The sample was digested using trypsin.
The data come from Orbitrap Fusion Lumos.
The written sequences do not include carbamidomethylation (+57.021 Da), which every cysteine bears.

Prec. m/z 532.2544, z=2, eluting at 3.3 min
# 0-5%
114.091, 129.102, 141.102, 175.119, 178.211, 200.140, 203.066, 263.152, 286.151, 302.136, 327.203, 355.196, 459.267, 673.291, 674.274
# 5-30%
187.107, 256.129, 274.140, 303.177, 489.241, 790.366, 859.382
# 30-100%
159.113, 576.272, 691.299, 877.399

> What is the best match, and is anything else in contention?
SVSVDSGEQR (0.99)

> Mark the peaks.
- 159.11: a2
- 175.12: y1
- 187.11: b2
- 203.07: int(DS)
- 256.13: b3-H2O
- 274.14: b3
- 286.15: y2-NH3
- 302.14: int(SVD)
- 303.18: y2
- 355.20: b4-H2O
- 489.24: y4
- 576.27: y5
- 673.29: y6-H2O
- 674.27: y6-NH3
- 691.30: y6
- 790.37: y7
- 859.38: y8-H2O
- 877.40: y8